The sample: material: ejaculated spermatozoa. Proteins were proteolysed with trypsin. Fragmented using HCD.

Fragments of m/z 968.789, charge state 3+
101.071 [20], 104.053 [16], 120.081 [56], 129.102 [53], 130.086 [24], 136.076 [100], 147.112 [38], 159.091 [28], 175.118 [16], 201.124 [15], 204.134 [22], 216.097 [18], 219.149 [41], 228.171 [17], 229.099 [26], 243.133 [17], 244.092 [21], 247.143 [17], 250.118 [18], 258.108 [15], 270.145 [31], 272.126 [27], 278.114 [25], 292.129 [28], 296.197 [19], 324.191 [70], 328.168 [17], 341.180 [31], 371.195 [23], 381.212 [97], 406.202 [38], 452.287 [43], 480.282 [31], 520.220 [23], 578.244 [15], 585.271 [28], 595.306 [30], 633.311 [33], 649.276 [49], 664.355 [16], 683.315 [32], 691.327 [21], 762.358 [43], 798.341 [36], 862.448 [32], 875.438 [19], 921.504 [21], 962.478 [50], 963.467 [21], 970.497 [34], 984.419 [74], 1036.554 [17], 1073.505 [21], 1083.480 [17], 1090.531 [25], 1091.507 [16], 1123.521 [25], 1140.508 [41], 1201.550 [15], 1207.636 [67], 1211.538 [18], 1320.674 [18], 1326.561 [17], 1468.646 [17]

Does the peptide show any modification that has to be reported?
Yes. To report: cyclisation to pyroglutamate on the N-terminus and carbamidomethylation on C25.

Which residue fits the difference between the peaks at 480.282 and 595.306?
Peak-to-peak difference 115.024; matches aspartate (D), residue mass 115.027.

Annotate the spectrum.
- 147.11: y1 +K
- 683.32: y5
- 798.34: y6 +D
- 984.42: y7 +W
- 1083.48: y8 +V
- 1140.51: y9 +G
- 1211.54: y10 +A
- 1326.56: y11 +D
- 1468.65: y13 +AA
- 324.19: b3 +(pyro)-QLV
- 381.21: b4 +G
- 480.28: b5 +V
- 595.31: b6 +D
- 129.10: y1-H2O
- 130.09: y1-NH3
- 228.17: y2-H2O
- 962.48: b10-H2O
- 963.47: b10-NH3
- 296.20: a3
- 452.29: a5
- 244.09: int(DAG)
- 258.11: int(AAD)
- 328.17: int(PMV)
- 585.27: int(PMVAAD)
- 101.07: imm Q
- 104.05: imm M
- 136.08: imm Y
- 159.09: imm W

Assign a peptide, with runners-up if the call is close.
(pyro)-QLVGVDLNTGEPMVAADAGVWDNYC(cam)VK
Probability correct: 99%

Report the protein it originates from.
T-complex protein 1 subunit zeta-2 (CCT6B, Q92526), residues 475 to 501.